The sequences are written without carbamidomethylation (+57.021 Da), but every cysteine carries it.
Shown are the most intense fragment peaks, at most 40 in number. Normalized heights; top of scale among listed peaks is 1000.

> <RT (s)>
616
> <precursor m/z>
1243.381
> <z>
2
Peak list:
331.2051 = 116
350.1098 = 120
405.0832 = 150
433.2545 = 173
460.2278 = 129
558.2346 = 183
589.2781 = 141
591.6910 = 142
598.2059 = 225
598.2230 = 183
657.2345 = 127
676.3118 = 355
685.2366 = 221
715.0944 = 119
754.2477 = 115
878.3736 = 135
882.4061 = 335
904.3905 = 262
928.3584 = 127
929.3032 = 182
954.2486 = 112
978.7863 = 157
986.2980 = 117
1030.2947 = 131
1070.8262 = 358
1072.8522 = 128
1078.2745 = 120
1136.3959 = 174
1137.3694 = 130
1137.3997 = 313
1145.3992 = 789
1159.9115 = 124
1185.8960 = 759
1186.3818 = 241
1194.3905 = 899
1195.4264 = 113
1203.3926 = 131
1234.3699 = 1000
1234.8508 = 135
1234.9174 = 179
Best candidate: ESEHDSDES(+79.97)S(+79.97)DDDSDSEEPSK (favoured); alternatively ESEHDSDESS(+79.97)DDDS(+79.97)DSEEPSK (outside chance)
Positional isomers that this scan does not fully resolve.
Peak annotations under the best match: {"589.2781": "y5", "598.2059": "b5", "676.3118": "y6", "685.2366": "b6", "878.3736": "y8", "929.3032": "b8", "1070.8262": "y18++", "1078.2745": "b18++", "1194.3905": "prec-H3PO4++", "1234.3699": "prec-H2O++", "1234.8508": "prec-NH3++"}

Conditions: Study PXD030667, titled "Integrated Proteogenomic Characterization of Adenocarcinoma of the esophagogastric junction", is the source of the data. Biological source: Homo sapiens. The peptides result from digestion with trypsin. The data come from autoflex.